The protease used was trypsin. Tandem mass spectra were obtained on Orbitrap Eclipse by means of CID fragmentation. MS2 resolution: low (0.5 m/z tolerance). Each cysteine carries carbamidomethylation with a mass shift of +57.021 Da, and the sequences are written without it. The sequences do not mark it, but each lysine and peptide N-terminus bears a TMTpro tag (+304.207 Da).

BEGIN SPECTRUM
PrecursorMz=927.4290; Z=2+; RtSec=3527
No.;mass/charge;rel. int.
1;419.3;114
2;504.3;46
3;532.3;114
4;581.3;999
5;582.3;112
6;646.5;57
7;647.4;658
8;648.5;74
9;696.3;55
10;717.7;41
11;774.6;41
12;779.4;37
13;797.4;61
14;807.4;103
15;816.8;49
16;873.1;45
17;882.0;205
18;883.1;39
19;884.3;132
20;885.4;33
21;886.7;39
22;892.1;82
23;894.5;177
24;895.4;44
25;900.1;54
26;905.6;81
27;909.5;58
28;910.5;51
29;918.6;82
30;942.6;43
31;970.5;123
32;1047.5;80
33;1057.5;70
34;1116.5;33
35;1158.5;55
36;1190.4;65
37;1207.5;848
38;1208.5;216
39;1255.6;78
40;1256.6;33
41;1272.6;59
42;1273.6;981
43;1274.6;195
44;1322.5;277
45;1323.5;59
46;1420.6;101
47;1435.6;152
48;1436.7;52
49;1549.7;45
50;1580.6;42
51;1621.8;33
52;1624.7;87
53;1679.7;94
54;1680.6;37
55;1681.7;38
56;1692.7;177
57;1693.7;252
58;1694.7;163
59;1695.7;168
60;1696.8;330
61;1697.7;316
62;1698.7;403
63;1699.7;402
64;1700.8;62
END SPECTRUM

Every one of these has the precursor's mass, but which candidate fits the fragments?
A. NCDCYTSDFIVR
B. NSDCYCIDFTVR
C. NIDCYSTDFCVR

NIDCYSTDFCVR, option C.

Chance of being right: 0.99
Peak assignments: y4 = 581.3 | b8 = 1273.6 | y9 = 1207.5 | b3 = 647.4 | y10 = 1322.5 | y9+i = 1208.5 | b8+i = 1274.6 | y11 = 1435.6 | y7 = 884.3 | b5 = 970.5 | b1 = 419.3 | b2 = 532.3 | y4+i = 582.3 | b4 = 807.4 | b9 = 1420.6 | b11 = 1679.7 | precursor-H2O²⁺ = 918.6 | y8 = 1047.5 | b8-H2O = 1255.6 | b3+i = 648.5 | b6 = 1057.5 | y9-NH3 = 1190.4 | y6 = 797.4 | y10+i = 1323.5 | b7 = 1158.5 | y5 = 696.3 | y11+i = 1436.7 | a2 = 504.3 | a5 = 942.6 | b10 = 1580.6 | b11+i = 1680.6 | y7+i = 885.4